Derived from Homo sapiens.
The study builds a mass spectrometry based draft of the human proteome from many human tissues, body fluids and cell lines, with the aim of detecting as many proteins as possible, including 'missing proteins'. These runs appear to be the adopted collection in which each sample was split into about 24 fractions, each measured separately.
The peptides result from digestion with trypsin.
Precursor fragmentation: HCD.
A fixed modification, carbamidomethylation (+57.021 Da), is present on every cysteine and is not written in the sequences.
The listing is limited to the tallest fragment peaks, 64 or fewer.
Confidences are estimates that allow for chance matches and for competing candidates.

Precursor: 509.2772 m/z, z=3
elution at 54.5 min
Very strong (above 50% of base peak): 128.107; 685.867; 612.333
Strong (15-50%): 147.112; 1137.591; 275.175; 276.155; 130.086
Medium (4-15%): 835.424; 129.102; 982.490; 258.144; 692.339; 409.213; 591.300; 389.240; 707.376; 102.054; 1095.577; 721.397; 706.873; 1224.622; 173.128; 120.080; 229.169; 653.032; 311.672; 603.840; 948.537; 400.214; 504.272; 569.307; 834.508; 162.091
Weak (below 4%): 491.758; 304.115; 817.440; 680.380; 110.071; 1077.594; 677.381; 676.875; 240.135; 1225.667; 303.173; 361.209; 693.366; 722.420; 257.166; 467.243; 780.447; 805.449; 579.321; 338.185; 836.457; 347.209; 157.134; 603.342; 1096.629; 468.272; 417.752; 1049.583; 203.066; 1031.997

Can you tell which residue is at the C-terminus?
The residue is lysine (K).

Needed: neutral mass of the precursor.
That works out to 1524.810 Da: (m/z − 1.00728) × 3.

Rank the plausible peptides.
[Acetyl]-LFYRVLTSDIEK
Posterior probability: 0.99

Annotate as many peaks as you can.
- 102.054: imm(E)
- 120.080: imm(F)
- 128.107: a1
- 129.102: y1-H2O
- 130.086: y1-NH3
- 147.112: y1
- 203.066: SD internal
- 258.144: y2-H2O
- 275.175: a2
- 276.155: y2
- 303.173: b2
- 304.115: TSD internal
- 311.672: b4^2
- 361.209: b5^2
- 389.240: y3
- 417.752: b6^2
- 467.243: FYR internal
- 468.272: b7^2
- 504.272: y4
- 569.307: b9^2
- 591.300: y5
- 603.342: y10-H2O^2
- 612.333: y10^2
- 676.875: y11-H2O^2
- 677.381: y11-H2O^2+i
- 685.867: y11^2
- 692.339: y6
- 721.397: b5
- 1137.591: b9